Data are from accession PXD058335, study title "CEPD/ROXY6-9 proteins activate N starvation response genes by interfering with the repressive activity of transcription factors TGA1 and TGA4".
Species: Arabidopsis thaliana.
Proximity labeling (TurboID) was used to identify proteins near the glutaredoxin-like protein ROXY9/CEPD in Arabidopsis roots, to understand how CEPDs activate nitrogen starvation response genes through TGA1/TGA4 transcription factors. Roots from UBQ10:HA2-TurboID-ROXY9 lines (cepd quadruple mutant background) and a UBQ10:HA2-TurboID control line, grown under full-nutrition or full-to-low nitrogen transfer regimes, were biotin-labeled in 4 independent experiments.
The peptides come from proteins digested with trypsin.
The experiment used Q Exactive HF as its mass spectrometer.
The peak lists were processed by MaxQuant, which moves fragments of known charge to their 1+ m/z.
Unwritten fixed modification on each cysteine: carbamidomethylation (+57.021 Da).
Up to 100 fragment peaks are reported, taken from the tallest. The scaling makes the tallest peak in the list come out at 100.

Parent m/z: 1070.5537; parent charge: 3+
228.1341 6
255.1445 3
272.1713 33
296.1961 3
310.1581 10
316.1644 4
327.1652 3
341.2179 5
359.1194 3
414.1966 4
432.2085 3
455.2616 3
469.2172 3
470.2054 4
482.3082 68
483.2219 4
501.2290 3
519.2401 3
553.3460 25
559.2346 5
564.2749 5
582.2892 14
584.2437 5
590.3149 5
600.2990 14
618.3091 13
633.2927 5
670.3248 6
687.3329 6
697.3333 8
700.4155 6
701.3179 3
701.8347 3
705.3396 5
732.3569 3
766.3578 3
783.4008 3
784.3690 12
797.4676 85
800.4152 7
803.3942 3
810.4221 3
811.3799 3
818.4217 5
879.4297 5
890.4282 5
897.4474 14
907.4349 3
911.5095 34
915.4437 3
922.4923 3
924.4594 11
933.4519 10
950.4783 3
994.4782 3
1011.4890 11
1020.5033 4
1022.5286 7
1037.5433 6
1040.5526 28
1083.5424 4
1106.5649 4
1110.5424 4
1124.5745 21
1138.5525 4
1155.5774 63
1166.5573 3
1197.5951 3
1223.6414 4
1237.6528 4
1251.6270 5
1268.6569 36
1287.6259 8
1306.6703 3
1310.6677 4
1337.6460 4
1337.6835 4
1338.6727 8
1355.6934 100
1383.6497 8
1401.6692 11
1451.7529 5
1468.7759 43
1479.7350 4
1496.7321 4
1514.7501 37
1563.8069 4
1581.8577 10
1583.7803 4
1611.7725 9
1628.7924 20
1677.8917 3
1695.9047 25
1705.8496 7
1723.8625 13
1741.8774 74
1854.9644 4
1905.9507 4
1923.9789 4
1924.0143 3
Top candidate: LGSSSSVSLDK[Biotin]NINLLSLDENPFAPIPR, 0.90
Modified residues: biotinylation on K11
Calculated mass: 3208.6438 Da
Share of listed intensity explained: 78%
Backbone bonds with an ion: 21 of 27
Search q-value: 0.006
Order taken from the database: L1-S5, P25-I26, P27-R28
Assigned peaks: [(228.1341, "int(NI)"), (255.1445, "y2-NH3"), (272.1713, "y2"), (316.1644, "int(PFA)"), (327.1652, "b4-H2O"), (341.2179, "int(INL)"), (359.1194, "int(DEN)"), (414.1966, "b5-H2O"), (432.2085, "b5"), (455.2616, "int(NINL)"), (470.2054, "int(DK[Biotin])"), (482.3082, "y4"), (501.2290, "b6-H2O"), (519.2401, "b6"), (553.3460, "y5"), (590.3149, "a7"), (600.2990, "b7-H2O"), (618.3091, "b7"), (670.3248, "int(SLDK[Biotin])"), (687.3329, "b8-H2O"), (697.3333, "int(LDK[Biotin]N)"), (700.4155, "y6"), (705.3396, "b8"), (797.4676, "y7"), (800.4152, "b9-H2O"), (818.4217, "b9"), (911.5095, "y8"), (915.4437, "b10-H2O"), (933.4519, "b10"), (1040.5526, "y9"), (1138.5525, "y10-NH3"), (1155.5774, "y10"), (1251.6270, "y11-NH3"), (1268.6569, "y11"), (1287.6259, "b11"), (1337.6835, "y12-H2O"), (1338.6727, "y12-NH3"), (1355.6934, "y12"), (1383.6497, "b12-H2O"), (1401.6692, "b12"), (1451.7529, "y13-NH3"), (1468.7759, "y13"), (1496.7321, "b13-H2O"), (1514.7501, "b13"), (1581.8577, "y14"), (1611.7725, "b14-NH3"), (1628.7924, "b14"), (1677.8917, "y15-H2O"), (1695.9047, "y15"), (1723.8625, "b15-H2O"), (1741.8774, "b15"), (1854.9644, "b16"), (1923.9789, "b17-H2O")]